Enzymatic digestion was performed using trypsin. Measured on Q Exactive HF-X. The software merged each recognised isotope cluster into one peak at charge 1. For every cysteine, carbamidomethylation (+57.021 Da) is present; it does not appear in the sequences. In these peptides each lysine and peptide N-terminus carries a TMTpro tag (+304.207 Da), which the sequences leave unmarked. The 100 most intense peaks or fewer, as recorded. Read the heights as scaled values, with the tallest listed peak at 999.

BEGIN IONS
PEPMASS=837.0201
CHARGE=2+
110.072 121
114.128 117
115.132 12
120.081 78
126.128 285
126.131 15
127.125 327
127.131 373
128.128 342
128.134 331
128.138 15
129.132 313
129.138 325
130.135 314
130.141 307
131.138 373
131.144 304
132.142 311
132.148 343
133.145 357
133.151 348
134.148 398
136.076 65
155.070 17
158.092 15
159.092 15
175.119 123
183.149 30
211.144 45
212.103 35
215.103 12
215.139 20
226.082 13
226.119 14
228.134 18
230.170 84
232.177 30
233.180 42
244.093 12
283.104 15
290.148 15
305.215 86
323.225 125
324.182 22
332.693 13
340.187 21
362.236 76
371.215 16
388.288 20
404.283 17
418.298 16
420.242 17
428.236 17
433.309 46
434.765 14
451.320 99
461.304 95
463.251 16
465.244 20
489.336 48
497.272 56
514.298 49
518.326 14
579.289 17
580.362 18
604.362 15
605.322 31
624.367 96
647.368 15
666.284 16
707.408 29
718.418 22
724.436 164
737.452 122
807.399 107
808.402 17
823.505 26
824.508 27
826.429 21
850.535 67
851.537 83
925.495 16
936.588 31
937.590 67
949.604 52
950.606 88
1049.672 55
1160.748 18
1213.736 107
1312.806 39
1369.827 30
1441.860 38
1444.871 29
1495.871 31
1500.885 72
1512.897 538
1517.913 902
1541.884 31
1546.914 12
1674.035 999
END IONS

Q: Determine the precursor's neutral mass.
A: Using (m/z − 1.00728) × 2, the mass is 1672.026 Da.

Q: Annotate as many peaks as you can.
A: 175.119: y1, 514.298: y4, 724.436: y6, 823.505: y7, 936.588: y8, 1049.672: y9, 362.236: b1, 461.304: b2, 624.367: b3, 737.452: b4, 850.535: b5, 949.604: b6, 158.092: y1-NH3, 497.272: y4-NH3, 707.408: y6-NH3, 433.309: a2, 136.076: Y immonium, 305.215: whole tag, 126.128: tag reporter, 126.131: tag reporter, 127.125: tag reporter, 127.131: tag reporter, 128.128: tag reporter, 128.134: tag reporter, 128.138: tag reporter, 129.132: tag reporter, 129.138: tag reporter, 130.135: tag reporter, 130.141: tag reporter, 131.138: tag reporter, 131.144: tag reporter, 132.142: tag reporter, 132.148: tag reporter, 133.145: tag reporter, 133.151: tag reporter, 134.148: tag reporter, 824.508: y7+i

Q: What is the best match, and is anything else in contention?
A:
  GVYILVPLPLER, probability 99%

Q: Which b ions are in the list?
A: b1, b2, b3, b4, b5 and b6.

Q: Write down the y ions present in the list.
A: y1, y4, y6, y7, y8 and y9.